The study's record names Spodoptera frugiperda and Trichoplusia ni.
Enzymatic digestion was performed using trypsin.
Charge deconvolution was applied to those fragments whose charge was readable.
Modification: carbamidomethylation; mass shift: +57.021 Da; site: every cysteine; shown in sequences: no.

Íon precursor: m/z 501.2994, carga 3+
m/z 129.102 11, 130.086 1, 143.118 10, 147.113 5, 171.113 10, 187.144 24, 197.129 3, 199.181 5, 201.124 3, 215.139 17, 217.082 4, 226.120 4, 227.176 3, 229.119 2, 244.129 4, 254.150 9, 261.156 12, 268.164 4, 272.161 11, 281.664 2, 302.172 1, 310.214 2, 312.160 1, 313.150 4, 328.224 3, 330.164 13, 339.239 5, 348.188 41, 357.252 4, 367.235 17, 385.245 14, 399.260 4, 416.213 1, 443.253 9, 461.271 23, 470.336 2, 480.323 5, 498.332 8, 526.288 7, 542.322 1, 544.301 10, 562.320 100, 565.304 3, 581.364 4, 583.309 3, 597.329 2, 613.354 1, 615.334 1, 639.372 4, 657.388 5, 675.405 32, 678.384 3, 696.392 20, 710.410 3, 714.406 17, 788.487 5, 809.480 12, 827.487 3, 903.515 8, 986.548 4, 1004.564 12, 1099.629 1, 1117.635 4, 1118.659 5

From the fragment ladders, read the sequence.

Precursor (3+) at m/z 501.2994: neutral mass 1500.876 Da.

y series, C-terminal residue first, counted from water plus a proton (19.018):
y1 147.113: +128.095 = K
y2 261.156: +114.043 = N
y3 348.188: +87.032 = S
y4 461.271: +113.083 = L/I
y5 562.320: +101.049 = T
y6 675.405: +113.085 = L/I
y7 788.487: +113.082 = L/I
y8 903.515: +115.028 = D
y9 1004.564: +101.049 = T
Subtracting the last y ion from MH+: 497.32 = a gap of unknown composition

With a proton (1.007) as the starting point, the b ladder from the N-terminus reads:
b2 171.113: +170.106 = a gap that may be A + V, or G + L/I (this step gives no order)
b3 272.161: +101.048 = T
b4 385.245: +113.084 = L/I
b5 498.332: +113.087 = L/I
b7 714.406: +216.074 = a gap that may be D + T, or E + S (this step gives no order)
b8 827.487: +113.081 = L/I

These steps get as far as <gap 170.106>TLLTDLLTLSNK, leaving the gaps open. Mass does not tell L from I, so L stands for either.

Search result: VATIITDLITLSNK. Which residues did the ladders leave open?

Gap 170.106 -> VA (170.106)
The peptide's calculated mass is 1500.876 Da.

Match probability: 99%
Peak assignments: {"y1": 147.113, "y2": 261.156, "y3": 348.188, "y4": 461.271, "y5": 562.320, "y5^2": 281.664, "y6": 675.405, "y7": 788.487, "y8": 903.515, "y9": 1004.564, "b2": 171.113, "b3": 272.161, "b4": 385.245, "b5": 498.332, "b7": 714.406, "b8": 827.487, "y1-H2O": 129.102, "y1-NH3": 130.086, "y2-NH3": 244.129, "y6-H2O": 657.388, "y9-H2O": 986.548, "y10-H2O": 1099.629, "b3-H2O": 254.150, "b4-H2O": 367.235, "b5-H2O": 480.323, "b6-H2O": 581.364, "b7-H2O": 696.392, "b8-H2O": 809.480, "a2": 143.118, "a4": 357.252, "a5": 470.336, "int TI-CO": 187.144, "int TI-H2O": 197.129, "int II-CO": 199.181, "int LS": 201.124, "int TI": 215.139, "int TD": 217.082, "int II": 227.176, "int DL": 229.119, "int TLS": 302.172, "int TII-H2O": 310.214, "int TII": 328.224, "int ITD": 330.164, "int ATII": 399.260, "int TLSN": 416.213, "int IITD": 443.253}